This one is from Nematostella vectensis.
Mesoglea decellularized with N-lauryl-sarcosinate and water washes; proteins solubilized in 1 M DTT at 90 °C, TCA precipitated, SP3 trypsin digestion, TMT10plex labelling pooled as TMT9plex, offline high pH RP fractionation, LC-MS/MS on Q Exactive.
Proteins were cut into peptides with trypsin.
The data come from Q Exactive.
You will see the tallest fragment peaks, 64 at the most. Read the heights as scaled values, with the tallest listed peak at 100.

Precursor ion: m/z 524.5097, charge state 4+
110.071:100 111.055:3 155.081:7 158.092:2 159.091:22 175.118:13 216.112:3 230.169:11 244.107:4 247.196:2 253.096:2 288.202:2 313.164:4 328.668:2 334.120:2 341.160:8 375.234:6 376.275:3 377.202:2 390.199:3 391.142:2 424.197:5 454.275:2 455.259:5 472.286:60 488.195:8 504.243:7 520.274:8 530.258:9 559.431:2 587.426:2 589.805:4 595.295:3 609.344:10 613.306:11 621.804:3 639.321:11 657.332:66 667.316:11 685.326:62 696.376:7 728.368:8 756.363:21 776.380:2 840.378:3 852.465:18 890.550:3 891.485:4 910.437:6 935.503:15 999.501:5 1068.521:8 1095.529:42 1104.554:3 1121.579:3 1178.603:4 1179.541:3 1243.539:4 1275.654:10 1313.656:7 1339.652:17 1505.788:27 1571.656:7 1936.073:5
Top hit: (tmt)-C(cam)GTHAPGWM(ox)VGSHPSLR
Certainty: secure, 99%
Formula: C87[13C]4H140N27[15N]O25S2
Intensity explained: 76%
Bond coverage: 14 of 16
Precursor neutral mass: 2094.010 Da
Order not shown by the fragments: G2-H4
Fragment assignments:
| m/z | ion |
|---|---|
| 110.071 | imm(H) |
| 657.332 | a4 |
| 685.326 | b4 |
| 472.286 | y4 |
| 159.091 | imm(W) |
| 756.363 | b5 |
| 852.465 | y8 |
| 1339.652 | y12 |
| 935.503 | y9-CH4SO |
| 175.118 | y1 |
| 230.169 | tag ion |
| 667.316 | b4-H2O |
| 1275.654 | y12-CH4SO |
| 609.344 | y5 |
| 530.258 | b3-H2O |
| 488.195 | PGWM(ox) internal |
| 341.160 | PGW internal |
| 520.274 | a3 |
| 728.368 | a5 |
| 155.081 | PG internal |
| 696.376 | y6 |
| 375.234 | y3 |
| 910.437 | b7 |
| 999.501 | y9 |
| 455.259 | y4-NH3 |
| 1243.539 | b9 |
| 589.805 | y11-CH4SO²⁺ |
| 244.107 | GW internal |
| 1178.603 | y11-CH4SO |
| 1121.579 | y10-CH4SO |
| 390.199 | b1 |
| 621.804 | y11²⁺ |
| 216.112 | GW-CO internal |
| 377.202 | y7²⁺ |
| 158.092 | y1-NH3 |
| 288.202 | y2 |
| 391.142 | GWM(ox) internal |
| 454.275 | y4-H2O |
| 334.120 | WM(ox) internal |